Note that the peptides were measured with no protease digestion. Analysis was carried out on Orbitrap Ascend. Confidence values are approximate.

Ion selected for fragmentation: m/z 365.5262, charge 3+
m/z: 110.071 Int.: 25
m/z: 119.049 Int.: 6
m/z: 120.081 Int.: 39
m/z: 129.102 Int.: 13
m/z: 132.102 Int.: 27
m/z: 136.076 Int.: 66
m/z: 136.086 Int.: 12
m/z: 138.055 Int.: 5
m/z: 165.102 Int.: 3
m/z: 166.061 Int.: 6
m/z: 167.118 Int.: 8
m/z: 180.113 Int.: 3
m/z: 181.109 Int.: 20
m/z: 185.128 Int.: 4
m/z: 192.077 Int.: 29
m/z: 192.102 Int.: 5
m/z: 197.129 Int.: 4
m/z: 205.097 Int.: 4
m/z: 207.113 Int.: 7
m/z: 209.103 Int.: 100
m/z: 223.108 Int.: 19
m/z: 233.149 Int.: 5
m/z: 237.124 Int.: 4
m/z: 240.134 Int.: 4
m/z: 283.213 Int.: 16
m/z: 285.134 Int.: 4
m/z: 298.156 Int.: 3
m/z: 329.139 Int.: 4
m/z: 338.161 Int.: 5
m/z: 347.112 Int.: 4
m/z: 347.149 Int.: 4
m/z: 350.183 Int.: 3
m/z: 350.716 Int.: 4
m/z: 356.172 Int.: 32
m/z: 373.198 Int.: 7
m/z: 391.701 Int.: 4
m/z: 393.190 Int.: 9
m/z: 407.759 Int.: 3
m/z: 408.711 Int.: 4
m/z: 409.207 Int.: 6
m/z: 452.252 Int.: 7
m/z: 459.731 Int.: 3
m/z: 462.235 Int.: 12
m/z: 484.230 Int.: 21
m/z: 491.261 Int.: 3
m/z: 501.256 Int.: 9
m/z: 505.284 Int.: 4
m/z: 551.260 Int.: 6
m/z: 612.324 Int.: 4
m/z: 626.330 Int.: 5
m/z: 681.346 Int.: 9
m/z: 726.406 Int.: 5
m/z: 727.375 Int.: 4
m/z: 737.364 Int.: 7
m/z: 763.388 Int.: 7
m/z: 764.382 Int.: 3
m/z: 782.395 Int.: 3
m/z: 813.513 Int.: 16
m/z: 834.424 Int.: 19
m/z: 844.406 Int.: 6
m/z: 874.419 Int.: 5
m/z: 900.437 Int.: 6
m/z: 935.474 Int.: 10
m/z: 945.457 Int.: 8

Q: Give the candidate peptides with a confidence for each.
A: AHFQKSYTL - near certain, 99%

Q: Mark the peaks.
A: y1 (132.102); y2 (233.149); b2 (209.103); b3 (356.172); b4 (484.230); b5 (612.324); b6^2 (350.183); b3-18 (338.161); b5-17^2 (298.156); b6-18 (681.346); b7-18 (844.406); b8-18 (945.457); a2 (181.109); internal HF (285.134); internal FQKS (491.261); H immonium (110.071); F immonium (120.081); Y immonium (136.076)

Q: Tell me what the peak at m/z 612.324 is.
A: The ion b5 accounts for m/z 612.324: the first 5 residues (AHFQK), charge 1+.